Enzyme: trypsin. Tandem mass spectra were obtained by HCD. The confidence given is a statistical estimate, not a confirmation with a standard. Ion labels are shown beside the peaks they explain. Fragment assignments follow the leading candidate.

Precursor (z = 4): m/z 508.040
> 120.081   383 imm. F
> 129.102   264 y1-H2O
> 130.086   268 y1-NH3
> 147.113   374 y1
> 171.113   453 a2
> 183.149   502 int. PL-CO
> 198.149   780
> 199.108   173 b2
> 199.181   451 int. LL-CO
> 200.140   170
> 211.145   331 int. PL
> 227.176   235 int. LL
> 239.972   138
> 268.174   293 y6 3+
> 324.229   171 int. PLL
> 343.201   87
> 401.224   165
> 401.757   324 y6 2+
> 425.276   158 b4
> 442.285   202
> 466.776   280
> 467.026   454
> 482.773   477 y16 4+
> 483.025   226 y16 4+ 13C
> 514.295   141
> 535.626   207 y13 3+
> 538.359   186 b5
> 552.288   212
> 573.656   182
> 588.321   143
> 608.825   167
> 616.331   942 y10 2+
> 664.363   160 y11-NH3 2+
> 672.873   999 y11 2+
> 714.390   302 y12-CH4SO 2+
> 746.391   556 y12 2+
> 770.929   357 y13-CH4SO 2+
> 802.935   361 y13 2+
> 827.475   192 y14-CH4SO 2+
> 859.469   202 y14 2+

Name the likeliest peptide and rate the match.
{"TPLLLM(+15.99)LGQEDRRVPFK": "99%"}